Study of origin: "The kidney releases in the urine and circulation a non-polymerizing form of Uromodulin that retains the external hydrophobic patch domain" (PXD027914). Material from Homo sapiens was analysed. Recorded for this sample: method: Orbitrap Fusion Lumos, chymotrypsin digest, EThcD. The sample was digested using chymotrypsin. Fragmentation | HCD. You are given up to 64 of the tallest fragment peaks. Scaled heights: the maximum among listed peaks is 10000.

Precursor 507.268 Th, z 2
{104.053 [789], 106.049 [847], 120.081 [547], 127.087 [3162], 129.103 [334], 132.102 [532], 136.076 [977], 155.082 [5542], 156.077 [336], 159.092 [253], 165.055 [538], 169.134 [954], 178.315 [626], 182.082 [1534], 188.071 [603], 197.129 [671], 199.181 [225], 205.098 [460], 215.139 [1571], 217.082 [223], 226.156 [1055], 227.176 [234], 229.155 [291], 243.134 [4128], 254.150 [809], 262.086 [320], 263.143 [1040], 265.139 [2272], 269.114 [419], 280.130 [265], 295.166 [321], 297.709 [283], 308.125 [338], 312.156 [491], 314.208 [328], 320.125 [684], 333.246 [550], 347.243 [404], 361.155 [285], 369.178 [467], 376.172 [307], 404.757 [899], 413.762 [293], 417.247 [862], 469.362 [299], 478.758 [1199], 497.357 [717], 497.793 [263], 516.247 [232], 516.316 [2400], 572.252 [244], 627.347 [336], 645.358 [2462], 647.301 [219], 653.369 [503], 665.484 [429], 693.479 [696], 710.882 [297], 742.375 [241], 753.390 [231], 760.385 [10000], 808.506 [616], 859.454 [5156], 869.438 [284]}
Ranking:
1. GPVDEVREL, secure, 99%
Modified residues: none
Formula: C43H72N12O16
Calculated mass: 1012.5189 Da
Matched intensity: 63%
Bonds covered: 8 of 8
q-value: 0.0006
From protein: Cathepsin D (CTSD, P07339)
Measured neutral mass: 1012.521 Da
Specificity: one end was not made by the enzyme
Matched peaks:
{104.053 [789] ?, 106.049 [847] ?, 120.081 [547] ?, 127.087 [3162] a2, 129.103 [334] ?, 132.102 [532] y1, 136.076 [977] ?, 155.082 [5542] b2, 156.077 [336] ?, 159.092 [253] ?, 165.055 [538] ?, 169.134 [954] internal PV-CO, 178.315 [626] ?, 182.082 [1534] ?, 188.071 [603] ?, 197.129 [671] internal PV, 199.181 [225] ?, 205.098 [460] ?, 215.139 [1571] ?, 217.082 [223] ?, 226.156 [1055] a3, 227.176 [234] ?, 229.155 [291] ?, 243.134 [4128] y2-H2O, 254.150 [809] b3, 262.086 [320] ?, 263.143 [1040] ?, 265.139 [2272] ?, 269.114 [419] ?, 280.130 [265] ?, 295.166 [321] ?, 297.709 [283] ?, 308.125 [338] ?, 312.156 [491] internal PVD, 314.208 [328] ?, 320.125 [684] ?, 333.246 [550] ?, 347.243 [404] ?, 361.155 [285] ?, 369.178 [467] b4, 376.172 [307] ?, 404.757 [899] ?, 413.762 [293] ?, 417.247 [862] y3, 469.362 [299] ?, 478.758 [1199] y8 2+, 497.357 [717] ?, 497.793 [263] ?, 516.247 [232] ?, 516.316 [2400] y4, 572.252 [244] ?, 627.347 [336] y5-H2O, 645.358 [2462] y5, 647.301 [219] ?, 653.369 [503] ?, 665.484 [429] ?, 693.479 [696] ?, 710.882 [297] ?, 742.375 [241] y6-H2O, 753.390 [231] b7, 760.385 [10000] y6, 808.506 [616] ?, 859.454 [5156] y7, 869.438 [284] ?}